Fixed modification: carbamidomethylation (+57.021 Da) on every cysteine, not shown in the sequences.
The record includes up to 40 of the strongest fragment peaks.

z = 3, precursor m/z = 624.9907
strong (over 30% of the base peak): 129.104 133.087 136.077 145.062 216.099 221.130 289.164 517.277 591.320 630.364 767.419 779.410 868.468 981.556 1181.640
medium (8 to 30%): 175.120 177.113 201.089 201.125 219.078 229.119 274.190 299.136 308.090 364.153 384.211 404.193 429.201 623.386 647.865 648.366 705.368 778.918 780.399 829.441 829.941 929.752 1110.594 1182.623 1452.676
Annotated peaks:
175.120  y1
289.164  y3
404.193  y4
517.277  y5
630.364  y6
767.419  y7
384.211  y7++
868.468  y8
981.556  y9
1110.594  y10
1181.640  y11
591.320  y11++
647.865  y12++
705.368  y13++
778.918  y14++
829.441  y15++
145.062  b2
216.099  b3
299.136  b4-H2O
201.089  internal-AE
201.125  internal-DI-CO
229.119  internal-DI
364.153  internal-TFD
429.201  internal-DIAE
829.941  y15++ 13C
Peptide: SGATFDIAELTHLLDGGR
Confidence: 99%
PTMs: none | Chemical formula: C81H129N23O28 | Theoretical neutral mass: 1871.9377 Da | Share of listed intensity explained: 70% | Cleavages seen: 15 of 17 | Observed mass: 1871.950 Da | Order not shown by the fragments: S1-G2

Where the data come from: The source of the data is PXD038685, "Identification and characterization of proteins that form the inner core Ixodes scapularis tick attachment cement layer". The study's record names Ixodes scapularis and Oryctolagus cuniculus. Experimental condition: extract: urea protein extract, trypsin digest. The digestion used trypsin. Instrument for these spectra: Q Exactive HF.